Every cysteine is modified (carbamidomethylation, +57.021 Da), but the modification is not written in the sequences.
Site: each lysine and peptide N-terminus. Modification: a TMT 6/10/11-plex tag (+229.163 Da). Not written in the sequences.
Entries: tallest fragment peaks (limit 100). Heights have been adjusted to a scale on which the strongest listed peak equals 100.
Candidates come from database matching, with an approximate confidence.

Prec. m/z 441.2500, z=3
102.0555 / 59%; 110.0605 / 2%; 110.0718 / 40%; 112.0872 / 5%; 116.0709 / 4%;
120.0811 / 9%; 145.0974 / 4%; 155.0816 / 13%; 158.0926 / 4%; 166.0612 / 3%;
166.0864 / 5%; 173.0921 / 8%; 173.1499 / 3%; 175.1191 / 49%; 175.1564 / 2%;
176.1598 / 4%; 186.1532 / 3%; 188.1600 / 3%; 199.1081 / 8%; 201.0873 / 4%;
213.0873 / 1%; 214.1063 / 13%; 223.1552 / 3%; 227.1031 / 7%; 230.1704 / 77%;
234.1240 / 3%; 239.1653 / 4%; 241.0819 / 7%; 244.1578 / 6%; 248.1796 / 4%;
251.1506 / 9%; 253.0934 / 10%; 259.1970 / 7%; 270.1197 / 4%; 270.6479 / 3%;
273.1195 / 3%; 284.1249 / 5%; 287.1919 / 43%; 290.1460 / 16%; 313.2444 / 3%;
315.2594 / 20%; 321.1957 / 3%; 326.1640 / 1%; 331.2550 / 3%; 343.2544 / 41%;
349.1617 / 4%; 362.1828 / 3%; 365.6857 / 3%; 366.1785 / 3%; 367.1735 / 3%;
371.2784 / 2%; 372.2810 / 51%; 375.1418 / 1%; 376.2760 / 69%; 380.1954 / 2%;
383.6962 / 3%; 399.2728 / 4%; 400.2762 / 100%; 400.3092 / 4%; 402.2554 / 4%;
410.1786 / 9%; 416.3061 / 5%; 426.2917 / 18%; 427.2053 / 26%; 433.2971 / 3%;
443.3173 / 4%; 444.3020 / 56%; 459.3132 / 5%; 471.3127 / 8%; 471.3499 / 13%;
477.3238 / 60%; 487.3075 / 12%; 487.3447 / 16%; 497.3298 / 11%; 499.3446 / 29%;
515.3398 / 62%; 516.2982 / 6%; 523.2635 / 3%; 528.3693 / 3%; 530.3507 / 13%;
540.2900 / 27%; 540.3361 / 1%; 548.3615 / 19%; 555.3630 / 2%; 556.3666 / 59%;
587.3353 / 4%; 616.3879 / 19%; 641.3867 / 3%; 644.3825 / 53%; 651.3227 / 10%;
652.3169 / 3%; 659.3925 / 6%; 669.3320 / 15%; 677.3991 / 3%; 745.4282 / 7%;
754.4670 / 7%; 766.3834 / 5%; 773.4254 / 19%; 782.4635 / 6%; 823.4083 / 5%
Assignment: GLVGPELHDR - 90%
Mass error: -5.4 ppm | Explained intensity: 50% | Backbone bonds with an ion: 9 of 9 | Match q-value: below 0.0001 | Protein match: Plectin (Plec, Q9QXS1) | Position in protein: 3895-3904 | Observed mass: 1320.728 Da | Residues whose order the peaks leave open: none
Ions assigned: imm(E) 102.06, imm(H) 110.07, imm(R-NH3) 112.09, y_1-NH3 158.09, y_1 175.12, y_3^2 214.11, cleaved tag 230.17, a_1 259.20, y_4^2 270.65, y_2-NH3 273.12, internal GPE 284.12, b_1 287.19, y_2 290.15, y_5-H2O^2 326.16, internal ELH-H2O 362.18, internal LHD 366.18, a_2 372.28, internal ELH 380.20, y_6^2 383.70, b_2 400.28, y_3-NH3 410.18, y_3 427.21, a_3 471.35, b_3 499.34, y_4-NH3 523.26, a_4 528.37, y_4 540.29, b_4 556.37, y_5-H2O 651.32, y_5 669.33, a_6 754.47, y_6 766.38, b_6 782.46, y_7 823.41
Probably co-isolated: ITAEEATK, 3+, precursor 440.93. Ions: y_1 376.28, b_2 444.30, y_2 477.32, b_3 515.34, y_3 548.36, b_4 644.38, y_4 677.40, b_5 773.43

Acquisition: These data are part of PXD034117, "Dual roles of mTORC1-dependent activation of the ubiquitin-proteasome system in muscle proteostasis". Sample from Mus musculus. Recorded for this sample: material: skeletal muscle. Proteins were proteolysed with trypsin. The mass spectrometer used for acquisition was Q Exactive HF.